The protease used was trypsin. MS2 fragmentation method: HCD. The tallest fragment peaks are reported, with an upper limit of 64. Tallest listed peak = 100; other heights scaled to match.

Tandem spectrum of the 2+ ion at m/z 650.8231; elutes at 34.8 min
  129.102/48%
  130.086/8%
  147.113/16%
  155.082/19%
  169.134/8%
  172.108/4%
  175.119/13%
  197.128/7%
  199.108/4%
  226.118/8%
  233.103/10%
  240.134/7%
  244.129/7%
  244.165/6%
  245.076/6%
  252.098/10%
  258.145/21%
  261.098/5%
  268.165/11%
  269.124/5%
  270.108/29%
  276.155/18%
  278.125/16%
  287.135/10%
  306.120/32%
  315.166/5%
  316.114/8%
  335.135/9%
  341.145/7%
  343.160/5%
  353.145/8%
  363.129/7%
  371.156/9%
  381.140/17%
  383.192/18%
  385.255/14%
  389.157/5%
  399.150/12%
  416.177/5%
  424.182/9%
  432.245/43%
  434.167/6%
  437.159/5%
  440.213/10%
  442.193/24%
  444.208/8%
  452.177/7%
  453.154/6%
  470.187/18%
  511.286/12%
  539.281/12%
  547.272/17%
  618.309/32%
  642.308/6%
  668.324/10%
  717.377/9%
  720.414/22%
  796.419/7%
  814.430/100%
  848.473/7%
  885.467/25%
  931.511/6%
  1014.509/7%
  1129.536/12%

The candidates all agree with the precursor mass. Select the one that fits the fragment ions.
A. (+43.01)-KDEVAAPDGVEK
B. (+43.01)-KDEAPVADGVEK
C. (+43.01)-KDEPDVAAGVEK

B
Matches (b and y ions) = 10 for A, 13 for B and 9 for C.

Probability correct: 0.99
Fragment annotation:
| m/z | ion |
|---|---|
| 129.102 | y1-H2O |
| 130.086 | y1-NH3 |
| 147.113 | y1 |
| 169.134 | internal-PV-CO |
| 172.108 | b1 |
| 197.128 | internal-PV |
| 245.076 | internal-DE |
| 258.145 | y2-H2O |
| 268.165 | internal-APV |
| 269.124 | b2-H2O |
| 270.108 | b2-NH3 |
| 276.155 | y2 |
| 287.135 | b2 |
| 316.114 | internal-DEA |
| 343.160 | internal-VADG |
| 383.192 | internal-PVAD |
| 399.150 | b3-NH3 |
| 416.177 | b3 |
| 432.245 | y4 |
| 440.213 | internal-PVADG |
| 470.187 | b4-NH3 |
| 539.281 | internal-PVADGV |
| 547.272 | y5 |
| 618.309 | y6 |
| 642.308 | precursor-NH3++ |
| 717.377 | y7 |
| 796.419 | y8-H2O |
| 814.430 | y8 |
| 885.467 | y9 |
| 1014.509 | y10 |
| 1129.536 | y11 |